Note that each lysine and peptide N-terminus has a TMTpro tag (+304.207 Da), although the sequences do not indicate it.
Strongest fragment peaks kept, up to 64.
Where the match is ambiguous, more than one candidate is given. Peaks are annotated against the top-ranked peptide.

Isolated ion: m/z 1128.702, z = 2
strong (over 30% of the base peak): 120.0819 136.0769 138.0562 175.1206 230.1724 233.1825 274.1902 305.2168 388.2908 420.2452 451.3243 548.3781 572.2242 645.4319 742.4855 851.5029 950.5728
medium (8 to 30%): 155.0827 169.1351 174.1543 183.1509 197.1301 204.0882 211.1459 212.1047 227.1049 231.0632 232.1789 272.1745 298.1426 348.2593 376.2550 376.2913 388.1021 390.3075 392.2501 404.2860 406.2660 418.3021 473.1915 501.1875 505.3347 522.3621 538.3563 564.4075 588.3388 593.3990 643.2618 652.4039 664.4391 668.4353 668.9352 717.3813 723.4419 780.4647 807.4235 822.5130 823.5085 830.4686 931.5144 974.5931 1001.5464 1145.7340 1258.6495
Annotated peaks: y1 +K 451.32, y2 +P 548.38, y3 +P 645.43, y4 +P 742.49, b1 +T 406.27, b2 +V 505.33, b3 +F 652.40, b4 +A 723.44, b5 +G 780.46, b6 +A 851.50, b7 +V 950.57, a6 823.51, F immonium 120.08, tag ion 305.22
Peptide call: TVFAGAVPVLPASPPPK
Certainty: 90%
Not ruled out: none
PTMs: only the fixed ones
Calculated mass: 2255.3539 Da
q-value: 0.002
From protein: Epidermal growth factor receptor substrate 15-like 1 (Eps15l1, Q60902)
Order not fixed by the main ion series: P8-S13

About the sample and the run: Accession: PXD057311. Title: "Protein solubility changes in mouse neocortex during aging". Organism of origin: Mus musculus. Neocortex tissue fractions run on short gels, in-gel trypsin digestion, TMT 18-plex labelling, pooling, basic pH reverse phase fractionation, nano C18 LC-MS/MS (90 min gradient) in data-dependent HCD mode on an Orbitrap. Sample conditions: run type: fraction series; material: neocortex; fraction: basic pH fraction 30. Digestion enzyme: trypsin. Precursors were fragmented using HCD; instrument: Orbitrap Exploris 480.